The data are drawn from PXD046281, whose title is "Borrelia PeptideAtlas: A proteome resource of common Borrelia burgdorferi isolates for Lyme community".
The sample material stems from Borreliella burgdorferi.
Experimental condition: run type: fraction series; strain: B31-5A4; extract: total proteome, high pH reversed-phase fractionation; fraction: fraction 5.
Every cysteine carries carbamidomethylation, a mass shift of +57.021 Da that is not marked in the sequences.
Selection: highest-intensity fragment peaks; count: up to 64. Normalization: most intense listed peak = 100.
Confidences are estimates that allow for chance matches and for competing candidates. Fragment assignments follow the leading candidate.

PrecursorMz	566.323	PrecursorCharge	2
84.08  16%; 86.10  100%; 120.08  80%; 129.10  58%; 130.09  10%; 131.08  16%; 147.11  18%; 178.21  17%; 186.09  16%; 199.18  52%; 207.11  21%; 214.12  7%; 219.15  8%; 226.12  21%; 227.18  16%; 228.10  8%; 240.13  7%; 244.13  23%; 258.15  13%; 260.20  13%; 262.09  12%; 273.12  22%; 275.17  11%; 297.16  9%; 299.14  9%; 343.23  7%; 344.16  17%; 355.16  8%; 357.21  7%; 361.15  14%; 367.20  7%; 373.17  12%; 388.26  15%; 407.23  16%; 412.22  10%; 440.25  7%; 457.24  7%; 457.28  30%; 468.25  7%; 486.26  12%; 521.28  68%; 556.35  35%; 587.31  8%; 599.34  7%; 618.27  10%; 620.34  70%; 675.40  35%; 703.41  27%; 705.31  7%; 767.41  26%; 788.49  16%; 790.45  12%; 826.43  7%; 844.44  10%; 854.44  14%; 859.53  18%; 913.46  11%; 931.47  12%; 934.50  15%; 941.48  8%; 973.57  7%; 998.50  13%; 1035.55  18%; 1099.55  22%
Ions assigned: no assignments
Best candidate: not identified